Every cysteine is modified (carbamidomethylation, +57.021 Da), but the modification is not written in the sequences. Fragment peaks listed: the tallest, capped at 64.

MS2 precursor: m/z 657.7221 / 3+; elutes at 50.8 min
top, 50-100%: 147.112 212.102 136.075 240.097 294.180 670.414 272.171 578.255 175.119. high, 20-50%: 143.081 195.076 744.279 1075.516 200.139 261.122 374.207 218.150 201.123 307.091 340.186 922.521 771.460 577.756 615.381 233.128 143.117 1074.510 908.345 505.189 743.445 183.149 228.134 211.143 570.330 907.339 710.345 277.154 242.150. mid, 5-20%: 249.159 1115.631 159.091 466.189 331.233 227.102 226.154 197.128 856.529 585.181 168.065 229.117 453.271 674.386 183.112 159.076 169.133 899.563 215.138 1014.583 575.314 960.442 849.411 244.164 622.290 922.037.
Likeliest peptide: KPYLLQLTDKTPLEIAK, confident, 99%
Elemental formula: C92H155N21O26
Precursor error: -0.4 ppm
Bond coverage: 12 of 16
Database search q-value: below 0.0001
Protein's organism: Phaeodactylum tricornutum
Observed mass: 1970.144 Da
Stretches of unproven order: Y3-L5, P12-E14
Labelled peaks: 136.075 immonium Y, 147.112 y1, 200.139 y2-H2O, 201.123 y2-NH3, 218.150 y2, 226.154 b2, 331.233 y3, 340.186 PLE internal, 374.207 PYL internal, 453.271 PLEI internal, 615.381 b5, 670.414 y6, 743.445 b6, 771.460 y7, 856.529 b7, 899.563 y8, 922.037 y16++, 1014.583 y9, 1115.631 y10

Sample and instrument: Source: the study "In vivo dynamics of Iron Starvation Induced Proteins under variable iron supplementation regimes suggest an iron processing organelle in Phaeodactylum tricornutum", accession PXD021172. The sample was obtained from Phaeodactylum tricornutum. Conditions of this sample: material: cells. Digestion enzyme: trypsin. The instrument used was Q Exactive Plus.